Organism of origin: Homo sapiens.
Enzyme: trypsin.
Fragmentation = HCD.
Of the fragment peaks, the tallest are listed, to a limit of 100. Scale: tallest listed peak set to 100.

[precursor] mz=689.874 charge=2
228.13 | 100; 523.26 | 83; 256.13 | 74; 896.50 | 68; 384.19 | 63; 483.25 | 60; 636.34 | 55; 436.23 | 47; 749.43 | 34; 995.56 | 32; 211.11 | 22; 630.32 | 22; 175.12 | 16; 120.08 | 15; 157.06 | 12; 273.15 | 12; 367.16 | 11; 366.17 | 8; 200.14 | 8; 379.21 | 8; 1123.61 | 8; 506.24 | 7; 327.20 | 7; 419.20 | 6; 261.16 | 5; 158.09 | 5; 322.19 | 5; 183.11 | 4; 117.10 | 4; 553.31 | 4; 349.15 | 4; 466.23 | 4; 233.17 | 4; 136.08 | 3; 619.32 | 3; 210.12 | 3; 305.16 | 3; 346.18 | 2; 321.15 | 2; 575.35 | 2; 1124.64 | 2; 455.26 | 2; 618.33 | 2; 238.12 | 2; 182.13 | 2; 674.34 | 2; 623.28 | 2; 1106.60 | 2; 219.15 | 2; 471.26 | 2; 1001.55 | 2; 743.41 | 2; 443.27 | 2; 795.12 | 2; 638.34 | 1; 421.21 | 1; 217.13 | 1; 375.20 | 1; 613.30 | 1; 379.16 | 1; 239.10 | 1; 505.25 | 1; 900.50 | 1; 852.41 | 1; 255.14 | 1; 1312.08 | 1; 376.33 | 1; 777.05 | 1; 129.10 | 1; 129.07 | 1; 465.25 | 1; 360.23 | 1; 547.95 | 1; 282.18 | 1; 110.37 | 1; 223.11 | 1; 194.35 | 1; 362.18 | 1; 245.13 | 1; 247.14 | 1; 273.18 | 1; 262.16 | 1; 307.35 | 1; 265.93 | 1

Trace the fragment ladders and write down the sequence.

Precursor m/z = 689.874, charge = 2+, neutral mass = 1377.733 Da.

y series, read from the C-terminus, starting from water plus a proton (19.018):
y1 175.12: +156.10 = R
y2 322.19: +147.07 = F
y3 379.21: +57.02 = G
y4 436.23: +57.02 = G
y5 523.26: +87.03 = S
y6 636.34: +113.08 = L/I
y7 749.43: +113.09 = L/I
y8 896.50: +147.07 = F
y9 995.56: +99.06 = V
MH+ - last y ion: 383.18 = a stretch that the mass alone does not identify

b ions, from the N-terminus, starting at a proton (1.007):
b1 157.06: +156.05 = N with the terminal +42.01
b2 256.13: +99.07 = V
b3 384.19: +128.06 = Q
b4 483.25: +99.06 = V
b5 630.32: +147.07 = F
b6 743.41: +113.09 = L/I

The assignment is (+42.01)-NVQVFLISGGFR, and calculation gives its mass as 1377.740 Da. These steps cannot tell L from I.

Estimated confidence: 99%
Interpreted peaks:
imm(F) 120.08
a1 129.07
b1 157.06
y1-NH3 158.09
y1 175.12
internal-VF-CO 219.15
a2 228.13
internal-FL-CO 233.17
b2-H2O 238.12
b2-NH3 239.10
internal-VF 247.14
b2 256.13
internal-FL 261.16
y2-NH3 305.16
y2 322.19
internal-VQV 327.20
internal-VFL 360.23
y3-NH3 362.18
b3-H2O 366.17
b3-NH3 367.16
internal-QVF 375.20
y3 379.21
b3 384.19
y4-NH3 419.20
y4 436.23
a4 455.26
b4-H2O 465.25
b4-NH3 466.23
b4 483.25
y5-H2O 505.25
y5-NH3 506.24
y5 523.26
y10-H2O^2 553.31
b5-NH3 613.30
y6-H2O 618.33
y6-NH3 619.32
b5 630.32
y6 636.34
b6 743.41
y7 749.43
y8 896.50
y9 995.56
y10-NH3 1106.60